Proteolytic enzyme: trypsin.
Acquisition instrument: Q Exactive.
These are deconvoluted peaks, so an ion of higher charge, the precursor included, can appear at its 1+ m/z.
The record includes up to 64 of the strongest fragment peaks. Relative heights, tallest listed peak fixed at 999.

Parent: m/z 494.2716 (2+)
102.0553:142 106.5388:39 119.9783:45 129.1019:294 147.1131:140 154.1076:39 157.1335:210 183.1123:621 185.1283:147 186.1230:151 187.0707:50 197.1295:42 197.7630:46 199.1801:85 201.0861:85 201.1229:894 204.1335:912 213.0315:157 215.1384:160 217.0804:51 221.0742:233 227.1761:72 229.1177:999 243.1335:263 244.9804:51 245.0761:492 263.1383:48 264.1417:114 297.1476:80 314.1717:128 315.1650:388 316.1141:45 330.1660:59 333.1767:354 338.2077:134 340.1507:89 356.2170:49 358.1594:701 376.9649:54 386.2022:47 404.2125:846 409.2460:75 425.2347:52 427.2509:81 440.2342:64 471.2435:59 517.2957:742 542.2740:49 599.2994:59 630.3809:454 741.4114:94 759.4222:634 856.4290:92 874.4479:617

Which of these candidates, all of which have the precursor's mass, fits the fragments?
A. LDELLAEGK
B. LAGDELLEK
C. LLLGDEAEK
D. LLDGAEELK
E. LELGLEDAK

LDELLAEGK, choice A. Looking at matched b and y ions, we get 11 for A, 4 for B, 3 for C, 4 for D and 5 for E.

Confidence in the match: 99%
Interpreted peaks:
- imm E, 102.0553
- y1-H2O, 129.1019
- y1, 147.1131
- internal-LA-CO, 157.1335
- internal-LA, 185.1283
- y2-H2O, 186.1230
- internal-EG, 187.0707
- internal-LL-CO, 199.1801
- internal-AE, 201.0861
- a2, 201.1229
- y2, 204.1335
- internal-EL-CO, 215.1384
- internal-DE-CO, 217.0804
- internal-LL, 227.1761
- b2, 229.1177
- internal-EL, 243.1335
- internal-DE, 245.0761
- internal-LAE, 314.1717
- y3-H2O, 315.1650
- a3, 330.1660
- y3, 333.1767
- internal-ELL-H2O, 338.2077
- b3-H2O, 340.1507
- internal-ELL, 356.2170
- b3, 358.1594
- y4-H2O, 386.2022
- y4, 404.2125
- internal-ELLA, 427.2509
- b4, 471.2435
- y5, 517.2957
- y6, 630.3809
- y7-H2O, 741.4114
- y7, 759.4222
- y8, 874.4479